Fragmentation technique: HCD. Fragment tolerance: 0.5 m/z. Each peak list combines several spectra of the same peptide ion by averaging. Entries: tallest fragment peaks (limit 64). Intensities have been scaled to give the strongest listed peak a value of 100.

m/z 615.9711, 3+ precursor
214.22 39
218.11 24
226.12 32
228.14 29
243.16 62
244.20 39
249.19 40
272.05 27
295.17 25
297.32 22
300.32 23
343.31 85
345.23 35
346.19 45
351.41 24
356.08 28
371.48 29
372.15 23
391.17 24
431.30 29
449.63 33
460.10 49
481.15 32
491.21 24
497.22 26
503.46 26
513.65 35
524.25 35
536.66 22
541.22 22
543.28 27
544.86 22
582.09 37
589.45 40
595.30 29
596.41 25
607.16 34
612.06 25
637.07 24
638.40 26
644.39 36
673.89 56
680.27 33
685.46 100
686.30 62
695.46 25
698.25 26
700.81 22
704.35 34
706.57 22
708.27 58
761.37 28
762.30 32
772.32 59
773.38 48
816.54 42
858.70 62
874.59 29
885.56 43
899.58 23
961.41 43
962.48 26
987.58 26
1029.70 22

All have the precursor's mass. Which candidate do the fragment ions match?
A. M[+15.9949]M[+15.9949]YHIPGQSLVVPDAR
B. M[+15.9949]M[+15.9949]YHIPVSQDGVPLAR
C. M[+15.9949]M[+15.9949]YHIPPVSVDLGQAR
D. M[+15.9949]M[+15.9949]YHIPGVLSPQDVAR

D, namely M[+15.9949]M[+15.9949]YHIPGVLSPQDVAR.

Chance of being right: 99%
Interpreted peaks: 228.14 is y2-H2O, 295.17 is b2, 343.31 is y6 2+, 345.23 is y3, 460.10 is y4, 481.15 is b8 2+, 595.30 is b4, 685.46 is y6, 708.27 is b5, 772.32 is y7, 885.56 is y8, 961.41 is b8, 962.48 is b8 isotope